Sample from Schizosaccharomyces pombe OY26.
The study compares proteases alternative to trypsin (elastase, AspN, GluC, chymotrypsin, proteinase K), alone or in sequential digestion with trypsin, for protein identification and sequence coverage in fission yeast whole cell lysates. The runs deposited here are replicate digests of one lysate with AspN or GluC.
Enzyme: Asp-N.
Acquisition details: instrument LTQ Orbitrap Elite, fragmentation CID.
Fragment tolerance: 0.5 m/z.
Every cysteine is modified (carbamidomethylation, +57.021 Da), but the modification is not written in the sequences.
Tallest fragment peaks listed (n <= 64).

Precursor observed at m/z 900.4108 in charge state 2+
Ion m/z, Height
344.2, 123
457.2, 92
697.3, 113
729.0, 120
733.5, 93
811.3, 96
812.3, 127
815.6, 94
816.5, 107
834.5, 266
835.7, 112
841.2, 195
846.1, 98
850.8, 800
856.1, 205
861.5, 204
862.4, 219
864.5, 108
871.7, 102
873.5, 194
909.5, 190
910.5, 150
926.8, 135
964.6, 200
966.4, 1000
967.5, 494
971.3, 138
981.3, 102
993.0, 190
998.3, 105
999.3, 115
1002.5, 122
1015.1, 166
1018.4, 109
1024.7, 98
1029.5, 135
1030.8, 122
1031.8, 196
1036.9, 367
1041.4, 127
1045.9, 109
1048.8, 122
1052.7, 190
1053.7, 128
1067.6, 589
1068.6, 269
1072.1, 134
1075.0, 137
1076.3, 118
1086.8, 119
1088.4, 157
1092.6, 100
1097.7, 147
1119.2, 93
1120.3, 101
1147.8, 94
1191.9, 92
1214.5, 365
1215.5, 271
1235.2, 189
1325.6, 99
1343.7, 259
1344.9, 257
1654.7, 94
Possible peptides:
* DDLIEFTGPDSWNYK (very strong, 99%)
Mods: none; Molecular formula: C82H114N18O28; Monoisotopic mass: 1798.8050 Da; Error: +1.1 ppm; Matched intensity: 42%; Backbone bonds with an ion: 7 of 14; Source protein: Importin subunit beta-3 (sal3, O74476); Position in protein: 893-907; Measured neutral mass: 1798.807 Da; Order taken from the database: D1-L3, P9-D10, S11-K15
Peaks accounted for:
344.2: b3
457.2: b4
697.3: y5
729.0: y12++
733.5: b6
816.5: b7-H2O
834.5: b7
835.7: b7 iso1
873.5: b8-H2O
909.5: y7
966.4: y8
967.5: y8 iso1
1067.6: y9
1068.6: y9 iso1
1214.5: y10
1215.5: y10 iso1
1325.6: y11-H2O
1343.7: y11
1344.9: y11 iso1